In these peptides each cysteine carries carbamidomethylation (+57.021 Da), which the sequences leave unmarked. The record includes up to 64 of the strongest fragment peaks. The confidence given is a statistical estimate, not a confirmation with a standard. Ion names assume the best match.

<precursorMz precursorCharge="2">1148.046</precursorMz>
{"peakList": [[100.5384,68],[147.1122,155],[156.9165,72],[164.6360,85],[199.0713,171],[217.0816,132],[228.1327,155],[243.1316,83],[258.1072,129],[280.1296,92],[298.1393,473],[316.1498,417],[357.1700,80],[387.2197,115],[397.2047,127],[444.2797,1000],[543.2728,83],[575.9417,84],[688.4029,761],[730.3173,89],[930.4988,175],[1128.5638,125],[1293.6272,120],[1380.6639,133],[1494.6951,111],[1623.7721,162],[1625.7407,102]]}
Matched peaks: y(1) (147.11), b(2)-H2O (199.07), b(2) (217.08), internal-VQ (228.13), internal-QE (258.11), b(3)-H2O (298.14), b(3) (316.15), b(4)-H2O (397.20), y(4) (444.28), b(5) (543.27), y(6) (688.40), y(8) (930.50), y(10)-H2O (1128.56), y(11) (1293.63), y(12) (1380.66), y(13) (1494.70), y(14) (1623.77)
Peptide: ESVVQEENSFSENQPFPSLK, 99%
Modifications: none | Calculated mass: 2294.0703 Da | Intensity explained: 84% | Bond coverage: 11 of 19 | Source protein: Glycerophosphocholine phosphodiesterase GPCPD1 (GPCPD1, Q9NPB8) | Order not fixed by the main ion series: E1-S2, V4-Q5, F10-E12, N13-Q14, P15-F16, P17-L19

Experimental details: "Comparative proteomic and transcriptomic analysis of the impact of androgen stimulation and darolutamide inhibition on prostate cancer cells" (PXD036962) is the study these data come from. This one is from Homo sapiens. The sample: strain: VCaP; material: prostate cancer cell line. Peptides were generated by digestion with trypsin. The fragmentation method was HCD, and the measurements were made on Q Exactive Plus.